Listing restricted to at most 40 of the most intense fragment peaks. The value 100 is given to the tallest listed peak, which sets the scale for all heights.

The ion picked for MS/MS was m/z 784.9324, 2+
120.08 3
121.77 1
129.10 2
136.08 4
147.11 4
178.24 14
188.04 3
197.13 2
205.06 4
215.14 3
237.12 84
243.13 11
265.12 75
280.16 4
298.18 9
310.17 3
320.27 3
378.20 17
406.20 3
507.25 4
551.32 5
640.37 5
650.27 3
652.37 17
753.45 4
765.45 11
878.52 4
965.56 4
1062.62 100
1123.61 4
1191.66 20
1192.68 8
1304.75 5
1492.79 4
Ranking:
#1 TYLEPSIITQLYK | 99%
Modifications: none | Monoisotopic mass: 1567.8498 Da | Mass error: +0.3 ppm | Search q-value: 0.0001 | Protein: CTP synthase (LOC113507725, A0A7E5X1B5) | Position in protein: 459-471 | Organism: Trichoplusia ni | Order taken from the database: T1-Y2, Q10-L11
What each peak is: 147.11 [y1] | 310.17 [y2] | 551.32 [y4] | 652.37 [y5] | 765.45 [y6] | 878.52 [y7] | 965.56 [y8] | 1062.62 [y9] | 1191.66 [y10] | 1304.75 [y11] | 265.12 [b2] | 378.20 [b3] | 507.25 [b4] | 129.10 [y1-H2O] | 237.12 [a2] | 197.13 [internal-IT-H2O] | 215.14 [internal-IT] | 243.13 [internal-LE] | 280.16 [internal-PSI-H2O] | 298.18 [internal-PSI] | 406.20 [internal-YLE] | 640.37 [internal-PSIITQ] | 136.08 [imm. Y]

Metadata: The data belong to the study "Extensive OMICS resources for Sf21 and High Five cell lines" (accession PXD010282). The study covers Spodoptera frugiperda and Trichoplusia ni. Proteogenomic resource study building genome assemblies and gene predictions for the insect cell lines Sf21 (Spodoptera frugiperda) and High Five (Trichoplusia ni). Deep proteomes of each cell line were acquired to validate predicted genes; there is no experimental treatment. The sample: strain: High Five; material: cells; extract: tryptic peptides, high pH reversed-phase prefractionated; method: MaxQuant Andromeda peak list, HCD FTMS. The protease here was trypsin. Where isotope peaks gave a fragment's charge, it was converted to its singly charged m/z.